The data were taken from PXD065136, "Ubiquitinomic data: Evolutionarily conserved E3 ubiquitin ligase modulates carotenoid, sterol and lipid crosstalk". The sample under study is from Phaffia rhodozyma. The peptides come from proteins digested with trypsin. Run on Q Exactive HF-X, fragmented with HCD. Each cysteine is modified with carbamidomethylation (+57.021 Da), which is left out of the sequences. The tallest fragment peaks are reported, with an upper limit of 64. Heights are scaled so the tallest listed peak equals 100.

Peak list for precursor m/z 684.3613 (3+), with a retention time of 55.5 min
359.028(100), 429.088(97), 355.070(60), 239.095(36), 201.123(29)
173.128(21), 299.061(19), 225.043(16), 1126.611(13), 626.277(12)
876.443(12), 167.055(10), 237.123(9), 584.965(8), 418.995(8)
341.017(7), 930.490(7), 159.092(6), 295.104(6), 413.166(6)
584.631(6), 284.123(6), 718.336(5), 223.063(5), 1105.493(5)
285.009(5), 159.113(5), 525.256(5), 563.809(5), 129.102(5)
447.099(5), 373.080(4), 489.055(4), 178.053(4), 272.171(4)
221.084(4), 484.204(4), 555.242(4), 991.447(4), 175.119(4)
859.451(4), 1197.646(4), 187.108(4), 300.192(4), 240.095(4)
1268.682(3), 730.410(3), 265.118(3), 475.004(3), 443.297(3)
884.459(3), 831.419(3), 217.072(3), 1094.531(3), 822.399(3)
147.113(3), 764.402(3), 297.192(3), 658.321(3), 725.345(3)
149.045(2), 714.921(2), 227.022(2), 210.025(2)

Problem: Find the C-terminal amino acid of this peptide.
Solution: Lysine, written K.

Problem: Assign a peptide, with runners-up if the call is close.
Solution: SIVPGEEAAAPVAEAESPAKK
Match probability: 0.99
Not ruled out: none

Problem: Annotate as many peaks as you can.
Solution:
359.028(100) ?, 429.088(97) ?, 355.070(60) ?, 239.095(36) ?, 201.123(29) b2
173.128(21) a2, 299.061(19) ?, 225.043(16) ?, 1126.611(13) y11, 626.277(12) ?
876.443(12) y18++, 167.055(10) ?, 237.123(9) ?, 584.965(8) y18+++ isotope, 418.995(8) ?
341.017(7) ?, 930.490(7) y9, 159.092(6) ?, 295.104(6) ?, 413.166(6) ?
584.631(6) y18+++, 284.123(6) ?, 718.336(5) ?, 223.063(5) ?, 1105.493(5) ?
285.009(5) ?, 159.113(5) ?, 525.256(5) ?, 563.809(5) y11++, 129.102(5) y1-H2O
447.099(5) ?, 373.080(4) ?, 489.055(4) ?, 178.053(4) ?, 272.171(4) ?
221.084(4) ?, 484.204(4) ?, 555.242(4) ?, 991.447(4) ?, 175.119(4) ?
859.451(4) y8, 1197.646(4) y12, 187.108(4) ?, 300.192(4) b3, 240.095(4) ?
1268.682(3) y13, 730.410(3) y7, 265.118(3) ?, 475.004(3) ?, 443.297(3) y4
884.459(3) ?, 831.419(3) ?, 217.072(3) ?, 1094.531(3) ?, 822.399(3) ?
147.113(3) y1, 764.402(3) ?, 297.192(3) ?, 658.321(3) ?, 725.345(3) ?
149.045(2) ?, 714.921(2) ?, 227.022(2) ?, 210.025(2) ?
Looks chimeric with: TYNCLDDAELR, 2+, precursor 685.31. Ions: 175.119 y1, 265.118 b2, 718.336 y6, 831.419 y7, 991.447 y8, 1105.493 y9